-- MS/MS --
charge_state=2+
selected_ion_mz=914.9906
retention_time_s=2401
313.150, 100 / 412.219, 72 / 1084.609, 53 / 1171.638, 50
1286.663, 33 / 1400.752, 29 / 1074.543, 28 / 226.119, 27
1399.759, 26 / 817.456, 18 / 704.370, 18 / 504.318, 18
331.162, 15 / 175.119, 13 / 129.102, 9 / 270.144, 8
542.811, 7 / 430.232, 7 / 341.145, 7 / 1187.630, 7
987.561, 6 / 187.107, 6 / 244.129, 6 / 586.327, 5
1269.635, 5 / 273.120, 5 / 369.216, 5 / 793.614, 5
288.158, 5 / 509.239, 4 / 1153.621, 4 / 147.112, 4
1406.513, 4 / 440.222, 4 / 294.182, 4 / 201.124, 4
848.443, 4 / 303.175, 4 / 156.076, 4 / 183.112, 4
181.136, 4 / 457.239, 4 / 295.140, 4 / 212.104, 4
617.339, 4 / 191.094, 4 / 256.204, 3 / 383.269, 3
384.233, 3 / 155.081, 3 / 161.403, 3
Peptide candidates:
#1 (+43.01)-SISVIDSPGILSGEKQR: 99%
Elemental formula: C77H133N23O28 | Calculated monoisotopic mass: 1827.9690 Da | Error: -1.3 ppm | Intensity explained: 76% | Backbone bonds with an ion: 12 of 16 | Species: Homo sapiens | Observed mass: 1827.967 Da | Order taken from the database: S1-I2, G9-I10, G13-K15
What each peak is:
m/z 175.119: y1
m/z 303.175: y2
m/z 617.339: y5
m/z 704.370: y6
m/z 817.456: y7
m/z 987.561: y9
m/z 1084.609: y10
m/z 542.811: y10^2
m/z 1171.638: y11
m/z 586.327: y11^2
m/z 1286.663: y12
m/z 1399.759: y13
m/z 244.129: b2
m/z 331.162: b3
m/z 430.232: b4
m/z 1269.635: y12-NH3
m/z 226.119: b2-H2O
m/z 313.150: b3-H2O
m/z 412.219: b4-H2O
m/z 155.081: int(PG)
m/z 183.112: int(IS-H2O)
m/z 187.107: int(SV)
m/z 201.124: int(IS)
m/z 1400.752: y13 13C

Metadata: The material is from Homo sapiens. Conditions of this sample: material: lung tissue; clinical group: adjacent non-tumor lung; method: label-free LC-MS/MS, Q Exactive, basic reversed-phase fractionation; fraction: bRPLC fraction 09. The enzyme used for digestion was trypsin. Fragmentation used: HCD.